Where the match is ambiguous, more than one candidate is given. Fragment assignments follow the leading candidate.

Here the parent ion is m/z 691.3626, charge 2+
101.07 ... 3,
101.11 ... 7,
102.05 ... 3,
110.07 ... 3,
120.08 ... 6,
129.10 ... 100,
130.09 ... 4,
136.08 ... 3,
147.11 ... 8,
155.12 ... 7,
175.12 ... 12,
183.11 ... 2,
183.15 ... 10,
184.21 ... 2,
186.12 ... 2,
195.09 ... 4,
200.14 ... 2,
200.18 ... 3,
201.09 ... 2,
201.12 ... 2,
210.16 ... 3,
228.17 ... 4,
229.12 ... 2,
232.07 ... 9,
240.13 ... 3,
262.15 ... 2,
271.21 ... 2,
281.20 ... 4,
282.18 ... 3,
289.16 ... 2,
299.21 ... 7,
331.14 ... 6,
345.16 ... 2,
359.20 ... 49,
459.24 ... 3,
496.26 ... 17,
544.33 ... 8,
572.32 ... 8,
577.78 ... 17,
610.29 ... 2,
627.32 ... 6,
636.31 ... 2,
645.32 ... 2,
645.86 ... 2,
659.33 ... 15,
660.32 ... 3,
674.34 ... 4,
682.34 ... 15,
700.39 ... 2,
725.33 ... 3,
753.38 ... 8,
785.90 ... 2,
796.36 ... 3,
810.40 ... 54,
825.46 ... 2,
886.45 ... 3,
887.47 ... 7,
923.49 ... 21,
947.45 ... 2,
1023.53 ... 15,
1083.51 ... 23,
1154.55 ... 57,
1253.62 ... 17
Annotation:
175.12 y1 +R
262.15 y2 +S
359.20 y3 +P
496.26 y4 +H
682.34 y5 +W
753.38 y6 +A
810.40 y7 +G
923.49 y8 +I
1083.51 y9 +C(cam)
1154.55 y10 +A
577.78 y10^2
1253.62 y11 +V
627.32 y11^2
228.17 b2 +KV
299.21 b3 +A
459.24 b4 +C(cam)
572.32 b5 +I
700.39 b7 +GA
886.45 b8 +W
1023.53 b9 +H
210.16 b2-H2O
281.20 b3-H2O
282.18 b3-NH3
101.11 a1
200.18 a2
271.21 a3
544.33 a5
232.07 internal AC(cam)
331.14 internal VAC(cam)
345.16 internal AC(cam)I
110.07 imm H
Candidate peptides:
1. KVAC(cam)IGAWHPSR (confidence 99%)
Modified residues: carbamidomethylation on C4; Precursor error: +1.6 ppm; Bond coverage: 11 of 11; Measured neutral mass: 1380.711 Da; Stretches of unproven order: none

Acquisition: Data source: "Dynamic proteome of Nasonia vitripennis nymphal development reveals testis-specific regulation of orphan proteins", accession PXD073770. The biological source of the sample is Nasonia vitripennis. The digest was prepared with trypsin. Spectrometer: Q Exactive HF.